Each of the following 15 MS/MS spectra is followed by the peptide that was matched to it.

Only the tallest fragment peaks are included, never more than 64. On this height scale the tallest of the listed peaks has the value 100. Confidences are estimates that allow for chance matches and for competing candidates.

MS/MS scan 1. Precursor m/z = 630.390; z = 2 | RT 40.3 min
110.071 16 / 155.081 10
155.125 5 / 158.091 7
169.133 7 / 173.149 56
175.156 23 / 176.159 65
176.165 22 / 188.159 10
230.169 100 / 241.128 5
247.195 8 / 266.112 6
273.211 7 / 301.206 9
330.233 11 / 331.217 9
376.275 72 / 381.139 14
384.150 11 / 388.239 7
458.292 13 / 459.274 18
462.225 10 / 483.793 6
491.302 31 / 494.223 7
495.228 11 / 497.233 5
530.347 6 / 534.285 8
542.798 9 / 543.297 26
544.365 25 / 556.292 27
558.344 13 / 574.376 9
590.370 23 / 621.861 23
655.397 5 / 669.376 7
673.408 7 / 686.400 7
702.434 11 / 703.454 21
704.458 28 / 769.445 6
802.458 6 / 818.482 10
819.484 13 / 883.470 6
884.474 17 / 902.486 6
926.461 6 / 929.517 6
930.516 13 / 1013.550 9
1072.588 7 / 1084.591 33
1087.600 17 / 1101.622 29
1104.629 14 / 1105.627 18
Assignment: [TMT6plex]-ASAVAGPTK[TMT6plex]
Estimated probability: 90%
Close rivals: nothing close
PTMs: a TMT 6/10/11-plex tag on the N-terminus and a TMT 6/10/11-plex tag on K9; Matched intensity: 25%; From protein: LP01149p (Dmel\CG12237, Q9VWF0); Species: Drosophila melanogaster
Interpreted peaks: 376.275 [y1 +K[TMT6plex]], 574.376 [y3 +PT], 702.434 [y5 +AG], 301.206 [b1 +[TMT6plex]-A], 388.239 [b2 +S], 459.274 [b3 +A], 558.344 [b4 +V], 686.400 [b6 +AG], 273.211 [a1], 530.347 [a4], 230.169 [cleaved tag]

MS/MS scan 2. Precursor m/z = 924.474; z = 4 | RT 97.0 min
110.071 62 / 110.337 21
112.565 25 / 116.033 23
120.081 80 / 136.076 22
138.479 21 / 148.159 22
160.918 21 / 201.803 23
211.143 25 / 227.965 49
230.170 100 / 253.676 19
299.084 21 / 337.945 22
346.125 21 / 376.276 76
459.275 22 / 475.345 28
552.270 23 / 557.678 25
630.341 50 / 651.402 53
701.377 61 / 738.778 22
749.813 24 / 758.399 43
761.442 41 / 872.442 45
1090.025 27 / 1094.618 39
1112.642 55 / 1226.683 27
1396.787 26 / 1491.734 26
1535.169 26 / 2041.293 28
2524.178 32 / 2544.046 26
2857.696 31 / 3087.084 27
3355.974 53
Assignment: [TMT6plex]-SAAGGGAGNEFDDEPPLLEELGINPNHIFQK[TMT6plex]
Estimated probability: 90%
Close rivals: nothing close
PTMs: a TMT 6/10/11-plex tag on the N-terminus and a TMT 6/10/11-plex tag on K31; Matched intensity: 51%; From protein: Protein YIPF (Yip1d1, Q9VK46); Species: Drosophila melanogaster
Interpreted peaks: 376.276 [y1 +K[TMT6plex]], 651.402 [y3 +FQ], 1112.642 [y7], 1226.683 [y8 +N], 1396.787 [y10 +GI], 1094.618 [y17++], 459.275 [b3 +[TMT6plex]-SAA], 630.341 [b6 +GGG], 701.377 [b7 +A], 758.399 [b8 +G], 872.442 [b9 +N], 211.143 [internal PL], 110.071 [immonium H], 120.081 [immonium F], 230.170 [cleaved tag]

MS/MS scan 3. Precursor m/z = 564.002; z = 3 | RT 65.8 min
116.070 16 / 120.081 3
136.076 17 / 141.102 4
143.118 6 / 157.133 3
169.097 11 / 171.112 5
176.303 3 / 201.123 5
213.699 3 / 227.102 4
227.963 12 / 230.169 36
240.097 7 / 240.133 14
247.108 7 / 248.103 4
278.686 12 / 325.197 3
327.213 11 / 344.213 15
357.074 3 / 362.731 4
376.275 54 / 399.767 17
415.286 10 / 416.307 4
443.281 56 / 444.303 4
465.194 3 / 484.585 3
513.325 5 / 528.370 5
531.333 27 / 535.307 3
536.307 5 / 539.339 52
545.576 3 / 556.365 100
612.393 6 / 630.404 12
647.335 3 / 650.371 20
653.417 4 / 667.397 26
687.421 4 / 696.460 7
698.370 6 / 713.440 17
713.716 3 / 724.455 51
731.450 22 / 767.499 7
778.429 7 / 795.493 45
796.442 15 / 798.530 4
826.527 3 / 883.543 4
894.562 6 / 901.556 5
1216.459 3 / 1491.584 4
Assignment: [TMT6plex]-NVLPAAVEQYK[TMT6plex]
Estimated probability: 99%
Close rivals: nothing close
PTMs: a TMT 6/10/11-plex tag on the N-terminus and a TMT 6/10/11-plex tag on K11; Matched intensity: 68%; From protein: V-type proton ATPase subunit E (Vha26, P54611); Species: Drosophila melanogaster
Interpreted peaks: 376.275 [y1 +K[TMT6plex]], 539.339 [y2 +Y], 667.397 [y3 +Q], 796.442 [y4 +E], 344.213 [b1 +[TMT6plex]-N], 443.281 [b2 +V], 556.365 [b3 +L], 653.417 [b4 +P], 724.455 [b5 +A], 795.493 [b6 +A], 894.562 [b7 +V], 650.371 [y3-NH3], 778.429 [y4-H2O], 415.286 [a2], 528.370 [a3], 696.460 [a5], 767.499 [a6], 141.102 [internal PA-CO], 143.118 [internal AV-CO], 169.097 [internal PA], 171.112 [internal AV], 240.133 [internal PAA], 136.076 [immonium Y], 230.169 [cleaved tag]

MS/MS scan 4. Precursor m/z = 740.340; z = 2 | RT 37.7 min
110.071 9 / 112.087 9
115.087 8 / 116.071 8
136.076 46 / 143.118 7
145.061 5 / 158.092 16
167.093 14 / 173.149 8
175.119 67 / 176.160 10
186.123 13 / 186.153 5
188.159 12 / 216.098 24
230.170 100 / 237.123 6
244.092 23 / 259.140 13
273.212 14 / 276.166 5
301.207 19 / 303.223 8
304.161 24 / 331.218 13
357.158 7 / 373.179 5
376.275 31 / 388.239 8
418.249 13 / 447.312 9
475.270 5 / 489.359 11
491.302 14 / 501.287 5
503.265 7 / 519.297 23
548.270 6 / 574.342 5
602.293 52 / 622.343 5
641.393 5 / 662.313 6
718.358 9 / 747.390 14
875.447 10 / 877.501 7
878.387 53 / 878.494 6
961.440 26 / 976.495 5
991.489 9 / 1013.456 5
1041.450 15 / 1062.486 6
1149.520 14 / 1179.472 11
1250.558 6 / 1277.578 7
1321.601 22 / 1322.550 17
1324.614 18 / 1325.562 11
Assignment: [TMT6plex]-ASC[Carbamidomethyl]NTDYYTR
Estimated probability: 99%
Close rivals: nothing close
PTMs: a TMT 6/10/11-plex tag on the N-terminus and carbamidomethylation on C3; Matched intensity: 46%
Interpreted peaks: 175.119 [y1 +R], 276.166 [y2 +T], 602.293 [y4 +YY], 1179.472 [y9], 301.207 [b1 +[TMT6plex]-A], 388.239 [b2 +S], 548.270 [b3 +C[Carbamidomethyl]], 662.313 [b4 +N], 878.387 [b6 +TD], 1041.450 [b7 +Y], 158.092 [y1-NH3], 259.140 [y2-NH3], 273.212 [a1], 1013.456 [a7], 112.087 [immonium R-NH3], 136.076 [immonium Y], 230.170 [cleaved tag]

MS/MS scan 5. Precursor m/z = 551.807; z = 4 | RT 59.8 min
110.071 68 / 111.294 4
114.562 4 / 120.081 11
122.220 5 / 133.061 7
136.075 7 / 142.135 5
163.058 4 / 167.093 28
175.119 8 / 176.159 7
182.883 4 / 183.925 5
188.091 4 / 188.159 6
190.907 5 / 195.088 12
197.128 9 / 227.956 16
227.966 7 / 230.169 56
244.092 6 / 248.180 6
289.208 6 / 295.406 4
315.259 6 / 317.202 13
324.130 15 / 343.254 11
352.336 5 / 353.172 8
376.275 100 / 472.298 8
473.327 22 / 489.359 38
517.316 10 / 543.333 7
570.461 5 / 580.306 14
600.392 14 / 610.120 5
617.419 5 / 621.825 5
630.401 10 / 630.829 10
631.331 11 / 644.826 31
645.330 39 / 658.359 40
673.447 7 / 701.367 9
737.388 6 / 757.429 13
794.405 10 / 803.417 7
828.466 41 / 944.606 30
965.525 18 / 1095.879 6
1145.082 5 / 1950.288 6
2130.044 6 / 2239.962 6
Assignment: [TMT6plex]-LEADVAHHGELADQLK[TMT6plex]
Estimated probability: 99%
Close rivals: nothing close
PTMs: a TMT 6/10/11-plex tag on the N-terminus and a TMT 6/10/11-plex tag on K16; Matched intensity: 65%; From protein: Karst, isoform E (kst, A8JNJ6); Species: Drosophila melanogaster
Interpreted peaks: 376.275 [y1 +K[TMT6plex]], 489.359 [y2 +L], 617.419 [y3 +Q], 343.254 [b1 +[TMT6plex]-L], 472.298 [b2 +E], 543.333 [b3 +A], 658.359 [b4 +D], 757.429 [b5 +V], 828.466 [b6 +A], 965.525 [b7 +H], 580.306 [b9++ +HG], 644.826 [b10++ +E], 701.367 [b11++ +L], 794.405 [b13++ +AD], 600.392 [y3-NH3], 315.259 [a1], 167.093 [internal HG-CO], 195.088 [internal HG], 244.092 [internal DQ], 324.130 [internal HGE], 110.071 [immonium H], 230.169 [cleaved tag], 645.330 [b10++ isotope]

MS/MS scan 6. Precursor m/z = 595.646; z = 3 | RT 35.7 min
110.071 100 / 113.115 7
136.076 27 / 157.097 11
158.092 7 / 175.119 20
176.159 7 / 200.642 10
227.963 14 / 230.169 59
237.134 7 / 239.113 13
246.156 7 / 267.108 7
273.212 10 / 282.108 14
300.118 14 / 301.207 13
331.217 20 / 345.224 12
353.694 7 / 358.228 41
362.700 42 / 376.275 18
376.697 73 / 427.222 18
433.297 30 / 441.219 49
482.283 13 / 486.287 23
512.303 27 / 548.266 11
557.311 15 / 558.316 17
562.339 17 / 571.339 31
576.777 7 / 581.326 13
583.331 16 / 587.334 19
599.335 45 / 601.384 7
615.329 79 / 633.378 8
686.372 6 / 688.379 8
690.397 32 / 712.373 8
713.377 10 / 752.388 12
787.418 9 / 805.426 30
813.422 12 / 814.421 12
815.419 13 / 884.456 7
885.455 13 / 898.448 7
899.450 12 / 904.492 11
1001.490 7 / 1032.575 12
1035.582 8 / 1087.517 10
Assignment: [TMT6plex]-QQEHEVDGAEGK[TMT6plex]
Estimated probability: 99%
Close rivals: nothing close
PTMs: a TMT 6/10/11-plex tag on the N-terminus and a TMT 6/10/11-plex tag on K12; Matched intensity: 52%; From protein: Histone PARylation factor 1-like (CG1218, Q9VNI3); Species: Drosophila melanogaster
Interpreted peaks: 376.275 [y1 +K[TMT6plex]], 433.297 [y2 +G], 562.339 [y3 +E], 633.378 [y4 +A], 690.397 [y5 +G], 805.426 [y6 +D], 904.492 [y7 +V], 358.228 [b1 +[TMT6plex]-Q], 486.287 [b2 +Q], 615.329 [b3 +E], 752.388 [b4 +H], 376.697 [b4++], 441.219 [b5++ +E], 548.266 [b7++ +VD], 576.777 [b8++ +G], 787.418 [y6-H2O], 587.334 [a3], 239.113 [internal EH-CO], 267.108 [internal EH], 110.071 [immonium H], 230.169 [cleaved tag]

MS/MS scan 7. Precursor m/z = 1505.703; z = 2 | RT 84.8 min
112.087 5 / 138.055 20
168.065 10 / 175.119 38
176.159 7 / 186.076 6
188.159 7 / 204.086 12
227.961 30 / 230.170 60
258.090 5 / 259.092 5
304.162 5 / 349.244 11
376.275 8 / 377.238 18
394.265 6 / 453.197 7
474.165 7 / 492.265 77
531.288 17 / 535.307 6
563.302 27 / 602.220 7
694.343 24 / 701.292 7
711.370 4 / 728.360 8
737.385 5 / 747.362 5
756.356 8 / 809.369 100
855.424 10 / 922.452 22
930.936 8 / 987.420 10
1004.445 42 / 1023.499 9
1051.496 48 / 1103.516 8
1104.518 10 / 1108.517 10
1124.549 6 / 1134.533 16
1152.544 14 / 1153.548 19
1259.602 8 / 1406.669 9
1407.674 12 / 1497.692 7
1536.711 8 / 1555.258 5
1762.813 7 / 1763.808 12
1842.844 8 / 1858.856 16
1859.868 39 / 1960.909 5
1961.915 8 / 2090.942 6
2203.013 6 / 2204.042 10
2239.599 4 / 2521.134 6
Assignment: [TMT6plex]-FDAMDLETPPEEFGVVPC[Carbamidomethyl]SEQVER
Estimated probability: 99%
Close rivals: nothing close
PTMs: a TMT 6/10/11-plex tag on the N-terminus and carbamidomethylation on C18; Matched intensity: 70%
Interpreted peaks: 175.119 [y1 +R], 304.162 [y2 +E], 531.288 [y4 +QV], 747.362 [y6 +SE], 1004.445 [y8 +PC[Carbamidomethyl]], 1103.516 [y9 +V], 1259.602 [y11 +GV], 1406.669 [y12 +F], 1858.856 [y16], 377.238 [b1 +[TMT6plex]-F], 492.265 [b2 +D], 563.302 [b3 +A], 694.343 [b4 +M], 809.369 [b5 +D], 922.452 [b6 +L], 1051.496 [b7 +E], 1152.544 [b8 +T], 987.420 [y8-NH3], 1134.533 [b8-H2O], 349.244 [a1], 535.307 [a3], 1023.499 [a7], 1124.549 [a8], 258.090 [internal PC[Carbamidomethyl]], 259.092 [internal EE], 453.197 [internal PPEE], 474.165 [internal PC[Carbamidomethyl]SE], 602.220 [internal PC[Carbamidomethyl]SEQ], 701.292 [internal PC[Carbamidomethyl]SEQV], 112.087 [immonium R-NH3], 230.170 [cleaved tag], 1104.518 [y9 isotope], 1153.548 [b8 isotope], 1407.674 [y12 isotope]

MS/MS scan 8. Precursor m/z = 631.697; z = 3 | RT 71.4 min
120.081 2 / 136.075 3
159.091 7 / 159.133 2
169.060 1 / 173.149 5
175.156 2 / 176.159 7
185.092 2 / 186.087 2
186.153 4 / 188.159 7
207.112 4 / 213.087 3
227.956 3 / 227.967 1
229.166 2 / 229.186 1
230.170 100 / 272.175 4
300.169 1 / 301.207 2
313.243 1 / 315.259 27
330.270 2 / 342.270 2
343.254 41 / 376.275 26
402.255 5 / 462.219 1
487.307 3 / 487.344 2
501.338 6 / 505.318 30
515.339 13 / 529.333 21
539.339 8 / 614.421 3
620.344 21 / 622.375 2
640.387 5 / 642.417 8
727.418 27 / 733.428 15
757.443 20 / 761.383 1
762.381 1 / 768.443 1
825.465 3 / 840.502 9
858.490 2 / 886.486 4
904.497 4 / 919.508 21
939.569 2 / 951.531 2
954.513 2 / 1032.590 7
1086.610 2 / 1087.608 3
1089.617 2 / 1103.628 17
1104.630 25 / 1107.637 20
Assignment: [TMT6plex]-ATIPDLVEGQTYK[TMT6plex]
Estimated probability: 99%
Close rivals: nothing close
PTMs: a TMT 6/10/11-plex tag on the N-terminus and a TMT 6/10/11-plex tag on K13; Matched intensity: 36%; From protein: Bent, isoform F (bt, D1YSG0); Species: Drosophila melanogaster
Interpreted peaks: 376.275 [y1 +K[TMT6plex]], 539.339 [y2 +Y], 640.387 [y3 +T], 768.443 [y4 +Q], 825.465 [y5 +G], 954.513 [y6 +E], 301.207 [b1 +[TMT6plex]-A], 402.255 [b2 +T], 515.339 [b3 +I], 727.418 [b5 +PD], 840.502 [b6 +L], 939.569 [b7 +V], 622.375 [y3-H2O], 487.344 [a3], 136.075 [immonium Y], 230.170 [cleaved tag]

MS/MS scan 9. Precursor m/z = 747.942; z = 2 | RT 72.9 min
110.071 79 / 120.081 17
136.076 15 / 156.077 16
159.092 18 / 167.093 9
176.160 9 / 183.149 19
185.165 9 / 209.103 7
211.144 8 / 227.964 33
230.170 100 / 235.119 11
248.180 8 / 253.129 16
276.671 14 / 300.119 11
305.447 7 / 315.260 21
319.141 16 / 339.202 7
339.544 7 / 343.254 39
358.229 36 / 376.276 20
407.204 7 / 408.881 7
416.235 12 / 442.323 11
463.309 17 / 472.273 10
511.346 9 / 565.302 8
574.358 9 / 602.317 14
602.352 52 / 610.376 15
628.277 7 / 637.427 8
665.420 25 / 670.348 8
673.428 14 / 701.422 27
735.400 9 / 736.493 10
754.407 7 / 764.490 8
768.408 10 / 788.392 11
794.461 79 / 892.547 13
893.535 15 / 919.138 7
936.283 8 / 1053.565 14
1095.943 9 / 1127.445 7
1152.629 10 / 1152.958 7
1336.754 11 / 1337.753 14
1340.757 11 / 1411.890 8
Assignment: [TMT6plex]-LVC[Carbamidomethyl]VPSFSK[TMT6plex]
Estimated probability: 99%
Close rivals: nothing close
PTMs: a TMT 6/10/11-plex tag on the N-terminus, carbamidomethylation on C3 and a TMT 6/10/11-plex tag on K9; Matched intensity: 43%; From protein: DNA polymerase delta subunit 2 (PolD2, Q9W088); Species: Drosophila melanogaster
Interpreted peaks: 376.276 [y1 +K[TMT6plex]], 463.309 [y2 +S], 610.376 [y3 +F], 794.461 [y5 +PS], 893.535 [y6 +V], 1053.565 [y7 +C[Carbamidomethyl]], 1152.629 [y8 +V], 343.254 [b1 +[TMT6plex]-L], 442.323 [b2 +V], 602.352 [b3 +C[Carbamidomethyl]], 701.422 [b4 +V], 315.260 [a1], 574.358 [a3], 673.428 [a4], 120.081 [immonium F], 230.170 [cleaved tag]

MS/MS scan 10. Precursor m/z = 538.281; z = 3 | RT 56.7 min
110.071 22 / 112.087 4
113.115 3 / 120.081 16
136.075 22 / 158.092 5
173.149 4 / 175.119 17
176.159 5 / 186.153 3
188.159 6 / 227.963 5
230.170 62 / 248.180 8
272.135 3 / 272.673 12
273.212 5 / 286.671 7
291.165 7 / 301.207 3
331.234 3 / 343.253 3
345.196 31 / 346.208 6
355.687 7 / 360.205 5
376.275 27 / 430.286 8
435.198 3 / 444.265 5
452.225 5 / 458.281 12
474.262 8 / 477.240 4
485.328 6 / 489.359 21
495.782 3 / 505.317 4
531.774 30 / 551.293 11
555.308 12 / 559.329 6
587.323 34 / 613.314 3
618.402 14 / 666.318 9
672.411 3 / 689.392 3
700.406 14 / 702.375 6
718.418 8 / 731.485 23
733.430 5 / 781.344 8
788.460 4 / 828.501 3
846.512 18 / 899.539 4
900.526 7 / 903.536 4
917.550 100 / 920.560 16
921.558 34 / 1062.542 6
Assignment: [TMT6plex]-RGEFLDDVYNR
Estimated probability: 99%
Close rivals: nothing close
PTMs: a TMT 6/10/11-plex tag on the N-terminus; Matched intensity: 31%; From protein: Short stop, isoform H (shot, A1Z9J3); Species: Drosophila melanogaster
Interpreted peaks: 175.119 [y1 +R], 452.225 [y3 +YN], 551.293 [y4 +V], 666.318 [y5 +D], 781.344 [y6 +D], 286.671 [b3++ +[TMT6plex]-RGE], 360.205 [b4++ +F], 474.262 [b6++ +LD], 1062.542 [b7 +D], 531.774 [b7++], 158.092 [y1-NH3], 272.135 [y2-NH3], 435.198 [y3-NH3], 555.308 [b3-NH3], 702.375 [b4-NH3], 112.087 [immonium R-NH3], 120.081 [immonium F], 136.075 [immonium Y], 230.170 [cleaved tag]

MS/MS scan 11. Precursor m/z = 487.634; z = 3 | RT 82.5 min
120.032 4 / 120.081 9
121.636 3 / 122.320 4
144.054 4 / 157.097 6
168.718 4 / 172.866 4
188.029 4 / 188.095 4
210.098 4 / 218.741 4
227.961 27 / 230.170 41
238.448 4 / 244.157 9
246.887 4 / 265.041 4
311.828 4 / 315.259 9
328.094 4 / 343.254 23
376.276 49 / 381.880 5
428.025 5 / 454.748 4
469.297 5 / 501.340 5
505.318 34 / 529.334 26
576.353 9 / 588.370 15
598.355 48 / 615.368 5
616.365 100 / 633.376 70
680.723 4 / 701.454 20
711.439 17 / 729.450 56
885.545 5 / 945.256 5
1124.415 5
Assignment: [TMT6plex]-LWSLVGAEK[TMT6plex]
Estimated probability: 99%
Close rivals: nothing close
PTMs: a TMT 6/10/11-plex tag on the N-terminus and a TMT 6/10/11-plex tag on K9; Matched intensity: 81%; From protein: Large ribosomal subunit protein uL15 (RpL27A, P41092); Species: Drosophila melanogaster
Interpreted peaks: 376.276 [y1 +K[TMT6plex]], 505.318 [y2 +E], 576.353 [y3 +A], 633.376 [y4 +G], 343.254 [b1 +[TMT6plex]-L], 529.334 [b2 +W], 616.365 [b3 +S], 729.450 [b4 +L], 885.545 [b6 +VG], 244.157 [y2-H2O++], 615.368 [y4-H2O], 598.355 [b3-H2O], 711.439 [b4-H2O], 315.259 [a1], 501.340 [a2], 588.370 [a3], 701.454 [a4], 157.097 [internal VG], 230.170 [cleaved tag]

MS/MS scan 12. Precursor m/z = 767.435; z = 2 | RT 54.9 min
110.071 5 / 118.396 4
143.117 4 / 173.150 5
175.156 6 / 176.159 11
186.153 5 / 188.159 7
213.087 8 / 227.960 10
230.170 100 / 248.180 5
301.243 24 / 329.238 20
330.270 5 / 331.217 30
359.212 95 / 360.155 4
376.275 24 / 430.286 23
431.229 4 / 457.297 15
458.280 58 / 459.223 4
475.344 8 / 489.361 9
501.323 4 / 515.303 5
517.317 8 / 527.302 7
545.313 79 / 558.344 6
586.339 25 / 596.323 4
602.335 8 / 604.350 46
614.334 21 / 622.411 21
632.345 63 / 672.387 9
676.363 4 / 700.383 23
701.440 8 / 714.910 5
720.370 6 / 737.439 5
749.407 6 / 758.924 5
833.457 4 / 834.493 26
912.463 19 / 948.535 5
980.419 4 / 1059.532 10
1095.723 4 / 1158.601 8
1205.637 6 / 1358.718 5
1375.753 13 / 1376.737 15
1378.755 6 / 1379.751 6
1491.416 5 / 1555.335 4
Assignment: [TMT6plex]-VQENPDFVK[TMT6plex]
Estimated probability: 99%
Close rivals: nothing close
PTMs: a TMT 6/10/11-plex tag on the N-terminus and a TMT 6/10/11-plex tag on K9; Matched intensity: 37%; From protein: Thioredoxin reductase-like selenoprotein T homolog CG3887 (SelT, Q9VMV6); Species: Drosophila melanogaster
Interpreted peaks: 376.275 [y1 +K[TMT6plex]], 475.344 [y2 +V], 622.411 [y3 +F], 737.439 [y4 +D], 834.493 [y5 +P], 948.535 [y6 +N], 1205.637 [y8 +QE], 329.238 [b1 +[TMT6plex]-V], 457.297 [b2 +Q], 586.339 [b3 +E], 700.383 [b4 +N], 912.463 [b6 +PD], 1059.532 [b7 +F], 1158.601 [b8 +V], 301.243 [a1], 558.344 [a3], 672.387 [a4], 758.924 [p-NH3++], 360.155 [internal PDF], 459.223 [internal PDFV], 230.170 [cleaved tag]

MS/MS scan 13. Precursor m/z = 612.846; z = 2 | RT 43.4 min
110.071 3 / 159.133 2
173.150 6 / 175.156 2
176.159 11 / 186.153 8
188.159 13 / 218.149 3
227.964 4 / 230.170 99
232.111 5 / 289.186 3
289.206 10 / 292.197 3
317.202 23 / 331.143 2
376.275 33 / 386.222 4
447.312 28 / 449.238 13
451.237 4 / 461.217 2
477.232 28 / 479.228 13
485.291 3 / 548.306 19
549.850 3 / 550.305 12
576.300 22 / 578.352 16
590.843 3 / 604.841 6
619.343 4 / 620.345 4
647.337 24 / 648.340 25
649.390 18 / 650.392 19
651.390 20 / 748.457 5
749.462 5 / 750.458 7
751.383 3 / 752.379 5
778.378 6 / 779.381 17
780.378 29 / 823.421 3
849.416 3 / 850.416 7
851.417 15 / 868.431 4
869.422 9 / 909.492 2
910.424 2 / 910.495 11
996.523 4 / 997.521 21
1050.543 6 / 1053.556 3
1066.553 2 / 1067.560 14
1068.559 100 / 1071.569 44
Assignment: [TMT6plex]-SC[Carbamidomethyl]VAMAK[TMT6plex]
Estimated probability: 99%
Close rivals: nothing close
PTMs: a TMT 6/10/11-plex tag on the N-terminus, carbamidomethylation on C2 and a TMT 6/10/11-plex tag on K7; Matched intensity: 42%
Interpreted peaks: 376.275 [y1 +K[TMT6plex]], 447.312 [y2 +A], 578.352 [y3 +M], 649.390 [y4 +A], 748.457 [y5 +V], 317.202 [b1 +[TMT6plex]-S], 477.232 [b2 +C[Carbamidomethyl]], 576.300 [b3 +V], 647.337 [b4 +A], 778.378 [b5 +M], 849.416 [b6 +A], 289.206 [a1], 449.238 [a2], 548.306 [a3], 619.343 [a4], 331.143 [internal C[Carbamidomethyl]VA], 230.170 [cleaved tag]

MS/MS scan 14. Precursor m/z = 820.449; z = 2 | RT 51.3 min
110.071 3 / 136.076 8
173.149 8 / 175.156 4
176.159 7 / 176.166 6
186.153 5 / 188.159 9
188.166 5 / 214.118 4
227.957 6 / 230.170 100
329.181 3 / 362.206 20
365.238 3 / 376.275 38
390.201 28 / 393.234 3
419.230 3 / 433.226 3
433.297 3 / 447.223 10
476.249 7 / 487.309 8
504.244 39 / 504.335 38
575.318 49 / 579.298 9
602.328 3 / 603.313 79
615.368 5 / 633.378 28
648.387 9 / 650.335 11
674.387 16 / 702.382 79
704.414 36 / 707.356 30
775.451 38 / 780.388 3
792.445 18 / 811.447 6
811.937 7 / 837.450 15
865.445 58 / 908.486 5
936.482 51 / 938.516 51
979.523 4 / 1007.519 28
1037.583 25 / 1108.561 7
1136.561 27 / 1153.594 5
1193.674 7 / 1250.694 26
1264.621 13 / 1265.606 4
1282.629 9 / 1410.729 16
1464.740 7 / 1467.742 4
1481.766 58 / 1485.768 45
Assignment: [TMT6plex]-C[Carbamidomethyl]GGVVYAAEQK[TMT6plex]
Estimated probability: 99%
Close rivals: nothing close
PTMs: a TMT 6/10/11-plex tag on the N-terminus, carbamidomethylation on C1 and a TMT 6/10/11-plex tag on K11; Matched intensity: 76%; From protein: Muscle LIM protein Mlp84B (Mlp84B, Q24400); Species: Drosophila melanogaster
Interpreted peaks: 376.275 [y1 +K[TMT6plex]], 504.335 [y2 +Q], 633.378 [y3 +E], 704.414 [y4 +A], 775.451 [y5 +A], 938.516 [y6 +Y], 1037.583 [y7 +V], 1193.674 [y9 +GV], 1250.694 [y10 +G], 390.201 [b1 +[TMT6plex]-C[Carbamidomethyl]], 447.223 [b2 +G], 504.244 [b3 +G], 603.313 [b4 +V], 702.382 [b5 +V], 865.445 [b6 +Y], 936.482 [b7 +A], 1007.519 [b8 +A], 1136.561 [b9 +E], 1264.621 [b10 +Q], 487.309 [y2-NH3], 615.368 [y3-H2O], 362.206 [a1], 419.230 [a2], 476.249 [a3], 575.318 [a4], 674.387 [a5], 837.450 [a6], 908.486 [a7], 979.523 [a8], 1108.561 [a9], 811.447 [p-H2O++], 811.937 [p-NH3++], 214.118 [internal GGV], 136.076 [immonium Y], 230.170 [cleaved tag]

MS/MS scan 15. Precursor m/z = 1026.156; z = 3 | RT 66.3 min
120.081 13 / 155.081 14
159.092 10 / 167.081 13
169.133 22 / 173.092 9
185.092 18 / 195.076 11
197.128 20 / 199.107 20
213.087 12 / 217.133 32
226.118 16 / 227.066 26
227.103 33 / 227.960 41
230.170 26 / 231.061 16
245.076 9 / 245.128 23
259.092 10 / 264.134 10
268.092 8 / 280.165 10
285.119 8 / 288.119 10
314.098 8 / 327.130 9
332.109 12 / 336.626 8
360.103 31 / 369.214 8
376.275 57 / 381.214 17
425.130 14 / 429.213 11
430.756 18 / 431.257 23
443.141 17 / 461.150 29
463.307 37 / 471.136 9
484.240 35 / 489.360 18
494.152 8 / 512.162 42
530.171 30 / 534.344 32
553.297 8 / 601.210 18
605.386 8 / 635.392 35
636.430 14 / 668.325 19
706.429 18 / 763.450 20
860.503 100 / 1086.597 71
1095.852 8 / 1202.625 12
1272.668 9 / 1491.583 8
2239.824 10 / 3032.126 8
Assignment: [Acetyl]-SDDTSASGGTSAPFPSPVTADPEPGATASK[TMT6plex]
Estimated probability: 90%
Close rivals: nothing close
PTMs: acetylation on the N-terminus and a TMT 6/10/11-plex tag on K30; Matched intensity: 74%; From protein: Restin homolog (CLIP-190, Q9VJE5); Species: Drosophila melanogaster
Interpreted peaks: 376.275 [y1 +K[TMT6plex]], 463.307 [y2 +S], 534.344 [y3 +A], 635.392 [y4 +T], 706.429 [y5 +A], 763.450 [y6 +G], 860.503 [y7 +P], 430.756 [y7++], 1086.597 [y9 +PE], 1272.668 [y11 +AD], 245.076 [b2 +[Acetyl]-SD], 360.103 [b3 +D], 461.150 [b4 +T], 227.066 [b2-H2O], 443.141 [b4-H2O], 530.171 [b5-H2O], 601.210 [b6-H2O], 332.109 [a3], 155.081 [internal PG], 167.081 [internal PS-H2O], 169.133 [internal PV-CO], 173.092 [internal TA], 185.092 [internal PS], 197.128 [internal PV], 199.107 [internal PE-CO], 213.087 [internal DP], 217.133 [internal PF-CO], 226.118 [internal PGA], 227.103 [internal PE], 231.061 [internal DD], 245.128 [internal PF], 288.119 [internal TAD], 369.214 [internal PVTA], 381.214 [internal PSPV], 429.213 [internal PFPS], 484.240 [internal PVTAD], 553.297 [internal PSPVTA], 120.081 [immonium F], 230.170 [cleaved tag]

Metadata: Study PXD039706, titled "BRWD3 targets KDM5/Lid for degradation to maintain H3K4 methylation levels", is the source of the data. The sample was sourced from Drosophila melanogaster. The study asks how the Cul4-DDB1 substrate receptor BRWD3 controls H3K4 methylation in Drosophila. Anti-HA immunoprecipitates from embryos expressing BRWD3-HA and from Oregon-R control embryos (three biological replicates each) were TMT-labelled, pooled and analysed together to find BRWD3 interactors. Conditions of this sample: material: embryos; time: 18-24 h after egg laying; extract: anti-HA immunoprecipitation; mixed conditions: BRWD3-HA IP and Oregon-R control IP, 3 replicates each. Protein cleavage by trypsin. Spectra were acquired by HCD fragmentation; the instrument was Orbitrap Fusion.